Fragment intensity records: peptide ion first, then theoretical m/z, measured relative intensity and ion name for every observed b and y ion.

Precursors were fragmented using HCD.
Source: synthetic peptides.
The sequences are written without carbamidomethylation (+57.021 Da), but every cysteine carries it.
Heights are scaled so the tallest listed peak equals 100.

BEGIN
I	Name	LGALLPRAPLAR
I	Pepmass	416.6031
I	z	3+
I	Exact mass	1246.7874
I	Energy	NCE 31
m/e;Rel. Int. [%];Ion
171.113;7;b2
175.119;5;y1
242.150;8;b3
246.156;1;y2
342.219;1;y6++
355.234;1;b4
359.240;1;y3
361.240;1;b7++
390.746;8;y7++
447.288;9;y8++
456.293;1;y4
503.830;12;y9++
527.330;2;y5
539.348;24;y10++
567.859;100;y11++
683.431;1;y6
780.484;1;y7
889.562;1;b9
END

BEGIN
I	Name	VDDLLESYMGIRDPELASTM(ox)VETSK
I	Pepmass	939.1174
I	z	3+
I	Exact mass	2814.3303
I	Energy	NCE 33
m/e;Rel. Int. [%];Ion
147.113;8;y1
215.103;19;b2
234.145;15;y2
330.130;100;b3
335.193;31;y3
443.214;24;b4
464.235;17;y4
556.298;7;b5
563.304;7;y5
710.339;4;y6
790.385;5;y14++
811.387;4;y7
875.438;9;y16++
898.419;8;y8
940.958;6;y17++
969.456;9;y9
1022.490;6;y18++
1066.006;7;y19++
1082.540;7;y10
1130.527;8;y20++
1187.069;7;y21++
1291.604;5;b23++
1308.635;6;y12
END

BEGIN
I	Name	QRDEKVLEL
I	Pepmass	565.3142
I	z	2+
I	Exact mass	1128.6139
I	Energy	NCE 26
m/e;Rel. Int. [%];Ion
132.102;5;y1
261.145;20;y2
285.167;3;b2
329.169;5;b5++
374.229;16;y3
378.704;12;b6++
400.194;9;b3
435.246;38;b7++
499.767;100;b8++
501.285;2;y8++
529.237;8;b4
657.331;20;b5
730.435;3;y6
756.400;50;b6
869.484;54;b7
998.527;5;b8
END

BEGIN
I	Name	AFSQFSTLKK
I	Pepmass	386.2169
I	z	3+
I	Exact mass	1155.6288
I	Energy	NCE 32
m/e;Rel. Int. [%];Ion
147.113;34;y1
219.113;26;b2
245.173;2;y4++
275.208;53;y2
288.689;3;y5++
306.145;3;b3
362.224;4;y6++
388.292;22;y3
426.253;1;y7++
469.769;11;y8++
489.340;26;y4
543.303;2;y9++
576.372;59;y5
723.440;100;y6
851.499;6;y7
938.531;11;y8
END

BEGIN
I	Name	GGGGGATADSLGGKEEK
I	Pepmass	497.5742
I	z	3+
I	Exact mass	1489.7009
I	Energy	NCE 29
m/e;Rel. Int. [%];Ion
115.050;23;b2
147.113;27;y1
172.072;9;b3
229.093;18;b4
276.155;28;y2
286.115;6;b5
324.172;10;y6++
357.152;19;b6
380.714;10;y7++
405.198;12;y3
424.230;22;y8++
458.199;12;b7
481.743;31;y9++
517.262;60;y10++
567.786;21;y11++
590.314;11;y5
603.304;12;y12++
608.284;25;b15++
647.336;100;y6
731.295;11;b10
760.420;16;y7
847.452;37;y8
962.479;34;y9
1033.516;31;y10
END

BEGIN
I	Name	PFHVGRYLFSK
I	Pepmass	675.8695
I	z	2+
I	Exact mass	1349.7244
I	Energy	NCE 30
m/e;Rel. Int. [%];Ion
147.113;51;y1
234.145;92;y2
245.128;39;b2
381.213;47;y3
382.187;62;b3
481.256;44;b4
494.297;29;y4
538.277;25;b5
657.361;15;y5
813.462;100;y6
970.526;21;b8
1117.594;24;b9
END

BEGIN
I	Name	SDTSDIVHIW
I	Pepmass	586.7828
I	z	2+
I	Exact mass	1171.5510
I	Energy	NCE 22
m/e;Rel. Int. [%];Ion
203.066;72;b2
205.097;66;y1
304.114;51;b3
318.181;32;y2
391.146;9;b4
455.240;60;y3
484.738;3;b9++
485.753;80;y8++
506.173;22;b5
543.267;6;y9++
554.309;67;y4
619.257;25;b6
667.393;38;y5
718.325;14;b7
782.420;79;y6
855.384;19;b8
869.452;100;y7
968.468;32;b9
970.499;94;y8
1085.526;5;y9
END

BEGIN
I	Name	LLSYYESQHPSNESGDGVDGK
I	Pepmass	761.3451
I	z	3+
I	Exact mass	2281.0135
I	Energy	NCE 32
m/e;Rel. Int. [%];Ion
147.113;12;y1
204.134;79;y2
227.175;94;b2
314.207;26;b3
319.161;51;y3
418.230;6;y4
475.251;50;y5
581.255;10;y12++
590.278;6;y6
647.299;18;y7
649.784;12;y13++
734.332;18;y8
757.329;23;y15++
821.851;25;y16++
863.374;5;y9
903.382;45;y17++
904.392;14;b16++
977.417;5;y10
984.914;11;y18++
1028.430;62;y19++
1064.449;12;y11
1084.972;7;y20++
1161.502;100;y12
1298.561;11;y13
END